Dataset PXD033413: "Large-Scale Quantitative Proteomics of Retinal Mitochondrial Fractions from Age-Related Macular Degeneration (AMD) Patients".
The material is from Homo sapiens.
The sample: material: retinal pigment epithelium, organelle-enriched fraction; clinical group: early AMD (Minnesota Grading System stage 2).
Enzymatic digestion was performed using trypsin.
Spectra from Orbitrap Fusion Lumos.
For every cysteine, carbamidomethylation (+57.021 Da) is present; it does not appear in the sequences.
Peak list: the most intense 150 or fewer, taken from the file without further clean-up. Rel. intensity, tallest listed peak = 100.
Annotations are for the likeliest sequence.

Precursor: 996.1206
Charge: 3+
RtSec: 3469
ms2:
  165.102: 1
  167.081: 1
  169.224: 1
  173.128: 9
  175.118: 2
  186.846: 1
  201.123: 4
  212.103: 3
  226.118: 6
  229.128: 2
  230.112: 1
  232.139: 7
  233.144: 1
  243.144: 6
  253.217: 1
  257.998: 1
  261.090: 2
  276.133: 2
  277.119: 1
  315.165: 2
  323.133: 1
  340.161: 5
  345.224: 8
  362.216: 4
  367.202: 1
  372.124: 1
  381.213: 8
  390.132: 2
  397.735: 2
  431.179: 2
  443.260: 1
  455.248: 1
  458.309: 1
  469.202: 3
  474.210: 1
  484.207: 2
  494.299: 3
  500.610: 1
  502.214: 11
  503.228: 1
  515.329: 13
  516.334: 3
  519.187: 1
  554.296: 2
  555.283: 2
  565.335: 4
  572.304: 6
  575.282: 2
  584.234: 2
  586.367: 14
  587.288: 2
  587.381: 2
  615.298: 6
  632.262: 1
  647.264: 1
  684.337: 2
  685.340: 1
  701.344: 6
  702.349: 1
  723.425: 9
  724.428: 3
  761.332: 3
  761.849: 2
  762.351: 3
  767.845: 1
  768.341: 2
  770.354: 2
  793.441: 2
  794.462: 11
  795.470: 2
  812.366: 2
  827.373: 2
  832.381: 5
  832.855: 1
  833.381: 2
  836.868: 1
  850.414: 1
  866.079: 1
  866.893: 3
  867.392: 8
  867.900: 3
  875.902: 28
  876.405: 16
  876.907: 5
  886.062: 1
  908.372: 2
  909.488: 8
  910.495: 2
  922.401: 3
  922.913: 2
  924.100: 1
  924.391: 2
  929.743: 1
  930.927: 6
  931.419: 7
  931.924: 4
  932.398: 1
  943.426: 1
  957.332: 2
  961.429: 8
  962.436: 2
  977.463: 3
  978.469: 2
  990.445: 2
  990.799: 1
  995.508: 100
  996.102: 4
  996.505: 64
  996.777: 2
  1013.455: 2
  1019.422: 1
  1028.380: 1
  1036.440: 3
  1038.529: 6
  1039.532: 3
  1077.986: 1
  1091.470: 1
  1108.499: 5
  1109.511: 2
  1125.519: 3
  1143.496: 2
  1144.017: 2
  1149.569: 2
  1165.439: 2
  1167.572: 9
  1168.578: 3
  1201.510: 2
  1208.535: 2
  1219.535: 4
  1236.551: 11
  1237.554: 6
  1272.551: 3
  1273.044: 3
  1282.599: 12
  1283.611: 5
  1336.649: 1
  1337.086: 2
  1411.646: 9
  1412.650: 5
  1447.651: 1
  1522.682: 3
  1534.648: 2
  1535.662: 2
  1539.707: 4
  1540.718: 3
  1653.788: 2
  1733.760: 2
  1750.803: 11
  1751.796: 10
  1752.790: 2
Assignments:
175.12  y1 +R
232.14  y2 +G
345.22  y3 +I
458.31  y4 +I
515.33  y5 +G
586.37  y6 +A
723.43  y7 +H
362.22  y7++
794.46  y8 +A
397.74  y8++
909.49  y9 +D
455.25  y9++
1038.53  y10 +E
1167.57  y11 +E
1282.60  y12 +D
1411.65  y13 +E
1539.71  y14 +Q
770.35  y14++
827.37  y15++ +N
1750.80  y16 +P
875.90  y16++
1013.46  y18++ +FQ
1077.99  y19++ +E
1143.50  y20++ +M
1272.55  y22++ +EE
201.12  b2 +SL
315.17  b3 +N
443.26  b4 +K
572.30  b5 +E
701.34  b6 +E
832.38  b7 +M
961.43  b8 +E
1108.50  b9 +F
1236.55  b10 +Q
1447.65  b12 +PN
1149.57  y11-H2O
575.28  y11-H2O++
1522.68  y14-NH3
761.85  y14-NH3++
1733.76  y16-NH3
866.89  y16-H2O++
867.39  y16-NH3++
930.93  y17-H2O++
554.30  b5-H2O
943.43  b8-H2O
1091.47  b9-NH3
1219.54  b10-NH3
173.13  a2
990.45  parent-NH3+++
212.10  PN internal
226.12  QP internal
243.14  NK internal
261.09  EM internal
276.13  FQ internal
277.12  EF internal
340.16  QPN internal
372.12  EEM-H2O internal
390.13  EEM internal
469.20  PNQE internal
584.23  PNQED internal
233.14  y2 M+1
516.33  y5 M+1
702.35  b6 M+1
724.43  y7 M+1
762.35  y14-NH3++ M+1
795.47  y8 M+1
833.38  b7 M+1
867.90  y16-NH3++ M+1
876.41  y16++ M+1
876.91  y16++ M+2
910.50  y9 M+1
962.44  b8 M+1
1039.53  y10 M+1
1109.51  b9 M+1
1168.58  y11 M+1
1237.55  b10 M+1
1273.04  y22++ M+1
1283.61  y12 M+1
1412.65  y13 M+1
1540.72  y14 M+1
1751.80  y16 M+1
1752.79  y16 M+2
Hits:
- SLNKEEMEFQPNQEDEEDAHAGIIGR | 99%
PTMs: none; Observed mass: 2985.340 Da; Order not fixed by the main ion series: S1-L2